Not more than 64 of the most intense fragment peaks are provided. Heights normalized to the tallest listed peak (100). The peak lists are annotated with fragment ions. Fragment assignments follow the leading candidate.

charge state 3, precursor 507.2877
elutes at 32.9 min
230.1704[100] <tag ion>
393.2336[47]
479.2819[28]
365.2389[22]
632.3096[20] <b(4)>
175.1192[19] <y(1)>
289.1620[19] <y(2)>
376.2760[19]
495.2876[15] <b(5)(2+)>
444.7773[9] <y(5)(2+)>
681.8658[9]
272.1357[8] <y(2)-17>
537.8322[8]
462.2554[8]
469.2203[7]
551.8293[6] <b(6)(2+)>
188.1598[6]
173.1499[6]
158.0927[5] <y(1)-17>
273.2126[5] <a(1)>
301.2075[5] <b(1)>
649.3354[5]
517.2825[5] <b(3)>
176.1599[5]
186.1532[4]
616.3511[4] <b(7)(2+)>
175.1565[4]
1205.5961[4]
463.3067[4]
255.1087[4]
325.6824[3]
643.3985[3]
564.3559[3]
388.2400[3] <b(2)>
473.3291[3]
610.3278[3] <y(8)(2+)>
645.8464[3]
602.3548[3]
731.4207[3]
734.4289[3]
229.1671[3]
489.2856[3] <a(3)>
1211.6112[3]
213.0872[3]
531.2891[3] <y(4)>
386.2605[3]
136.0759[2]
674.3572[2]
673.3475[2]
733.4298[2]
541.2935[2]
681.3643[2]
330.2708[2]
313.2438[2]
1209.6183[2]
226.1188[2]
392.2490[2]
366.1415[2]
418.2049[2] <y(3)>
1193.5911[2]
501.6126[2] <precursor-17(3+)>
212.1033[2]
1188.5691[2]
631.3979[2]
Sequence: (+229.16)-ASEDK(+229.16)LENR [very strong]
Mods: a TMT 6/10/11-plex tag on the N-terminus and a TMT 6/10/11-plex tag on K5
Theoretical neutral mass: 1518.8408 Da
Explained intensity: 48%
Bond coverage: 8 of 8
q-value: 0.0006
Precursor neutral mass: 1518.841 Da
Order taken from the database: none

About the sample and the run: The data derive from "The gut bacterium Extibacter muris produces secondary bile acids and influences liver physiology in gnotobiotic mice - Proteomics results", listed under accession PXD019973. The sample under study is from Mus musculus. Conditions of this sample: material: liver. Cleaved with trypsin. The instrument was Q Exactive HF.